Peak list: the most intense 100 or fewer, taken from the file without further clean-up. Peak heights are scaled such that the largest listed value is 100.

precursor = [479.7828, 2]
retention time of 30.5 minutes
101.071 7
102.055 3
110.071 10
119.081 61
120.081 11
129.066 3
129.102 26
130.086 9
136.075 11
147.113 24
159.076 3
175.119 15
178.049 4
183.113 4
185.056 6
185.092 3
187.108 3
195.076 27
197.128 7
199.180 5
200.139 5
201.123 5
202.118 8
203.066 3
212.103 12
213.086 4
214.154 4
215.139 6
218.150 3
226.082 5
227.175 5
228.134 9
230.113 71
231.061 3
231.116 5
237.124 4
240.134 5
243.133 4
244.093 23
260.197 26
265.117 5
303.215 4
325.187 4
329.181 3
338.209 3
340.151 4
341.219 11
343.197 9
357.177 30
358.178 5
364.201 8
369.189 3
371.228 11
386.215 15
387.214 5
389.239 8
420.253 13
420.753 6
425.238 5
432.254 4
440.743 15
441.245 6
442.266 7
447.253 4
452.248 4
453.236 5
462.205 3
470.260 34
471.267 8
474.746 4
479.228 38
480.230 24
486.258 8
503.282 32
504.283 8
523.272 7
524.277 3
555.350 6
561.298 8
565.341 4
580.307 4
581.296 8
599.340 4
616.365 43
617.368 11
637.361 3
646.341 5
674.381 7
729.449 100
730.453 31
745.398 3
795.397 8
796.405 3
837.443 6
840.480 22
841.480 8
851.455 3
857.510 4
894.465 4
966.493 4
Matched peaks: 147.113 -> y1+ +K | 260.197 -> y2+ +I | 389.239 -> y3+ +E | 503.282 -> y4+ +N | 616.365 -> y5+ +L | 729.449 -> y6+ +L | 857.510 -> y7+ +Q | 230.113 -> b2+ +TQ | 343.197 -> b3+ +L | 129.102 -> y1-H2O+ | 130.086 -> y1-NH3+ | 371.228 -> y3-H2O+ | 486.258 -> y4-NH3+ | 599.340 -> y5-NH3+ | 840.480 -> y7-NH3+ | 420.253 -> y7-H2O++ | 212.103 -> b2-H2O+ | 213.086 -> b2-NH3+ | 325.187 -> b3-H2O+ | 202.118 -> a2+ | 199.180 -> LL-CO internal | 200.139 -> LN-CO internal | 215.139 -> EI-CO internal | 226.082 -> NE-H2O internal | 227.175 -> LL internal | 228.134 -> LN internal | 243.133 -> EI internal | 244.093 -> NE internal | 341.219 -> LLN internal | 357.177 -> LNE internal | 470.260 -> LLNE internal | 101.071 -> immonium Q | 102.055 -> immonium E | 231.116 -> b2+ 13C | 358.178 -> LNE internal 13C | 420.753 -> y7-H2O++ 13C | 471.267 -> LLNE internal 13C | 504.283 -> y4+ 13C | 617.368 -> y5+ 13C | 730.453 -> y6+ 13C | 841.480 -> y7-NH3+ 13C
What it could be: {"TQLLNEIK": "99%"}
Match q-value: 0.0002 | Source protein: Protein KRI1 (KRI1, P42846) | Protein positions: 166-173 | Protein's organism: Saccharomyces cerevisiae | Measured neutral mass: 957.551 Da
Likely also present: DDQLEYLEEKR (3+, m/z 479.90): 175.119 -> y1+ | 231.061 -> b2+ | 303.215 -> y2+ | 432.254 -> y3+ | 561.298 -> y4+ | 674.381 -> y5+ | 837.443 -> y6+ | 966.493 -> y7+

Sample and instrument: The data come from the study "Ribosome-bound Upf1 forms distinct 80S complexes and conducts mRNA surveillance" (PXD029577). Sample: Saccharomyces cerevisiae. Recorded for this sample: method: Orbitrap Fusion Lumos, C-terminal FLAG tag dataset. The protease used was trypsin.